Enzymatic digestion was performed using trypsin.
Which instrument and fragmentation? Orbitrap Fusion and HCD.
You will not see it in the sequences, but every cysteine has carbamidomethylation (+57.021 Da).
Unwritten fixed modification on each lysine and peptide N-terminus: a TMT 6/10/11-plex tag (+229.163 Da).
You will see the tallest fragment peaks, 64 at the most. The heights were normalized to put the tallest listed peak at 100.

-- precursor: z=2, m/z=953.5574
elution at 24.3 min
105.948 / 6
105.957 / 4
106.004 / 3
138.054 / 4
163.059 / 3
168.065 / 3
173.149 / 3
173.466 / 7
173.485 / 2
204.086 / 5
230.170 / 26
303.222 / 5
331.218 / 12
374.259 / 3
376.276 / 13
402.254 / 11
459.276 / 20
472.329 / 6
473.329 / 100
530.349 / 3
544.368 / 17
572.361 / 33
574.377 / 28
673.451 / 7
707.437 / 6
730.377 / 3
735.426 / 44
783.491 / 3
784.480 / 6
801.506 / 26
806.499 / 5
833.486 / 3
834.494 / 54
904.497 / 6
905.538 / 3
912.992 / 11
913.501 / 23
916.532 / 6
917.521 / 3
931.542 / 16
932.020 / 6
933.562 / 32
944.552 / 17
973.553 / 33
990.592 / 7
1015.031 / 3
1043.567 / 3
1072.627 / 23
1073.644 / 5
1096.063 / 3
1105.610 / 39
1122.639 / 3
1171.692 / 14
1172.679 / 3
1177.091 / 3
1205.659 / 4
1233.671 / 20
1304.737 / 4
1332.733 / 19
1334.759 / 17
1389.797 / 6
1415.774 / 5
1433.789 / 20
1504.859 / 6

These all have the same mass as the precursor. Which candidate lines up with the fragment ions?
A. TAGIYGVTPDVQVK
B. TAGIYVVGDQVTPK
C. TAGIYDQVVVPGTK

Answer B: TAGIYVVGDQVTPK. Matches (b and y ions) = 9 for A, 23 for B and 9 for C.

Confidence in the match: 0.99
Explained peaks:
376.276,y1 +K
473.329,y2 +P
574.377,y3 +T
673.451,y4 +V
801.506,y5 +Q
916.532,y6 +D
973.553,y7 +G
1072.627,y8 +V
1171.692,y9 +V
1334.759,y10 +Y
1504.859,y12 +GI
331.218,b1 +T
402.254,b2 +A
459.276,b3 +G
572.361,b4 +I
735.426,b5 +Y
834.494,b6 +V
933.562,b7 +V
990.592,b8 +G
1105.610,b9 +D
1233.671,b10 +Q
1332.733,b11 +V
1433.789,b12 +T
783.491,y5-H2O
784.480,y5-NH3
1415.774,b12-H2O
303.222,a1
374.259,a2
544.368,a4
806.499,a6
1304.737,a11
944.552,parent-H2O^2+
230.170,cleaved tag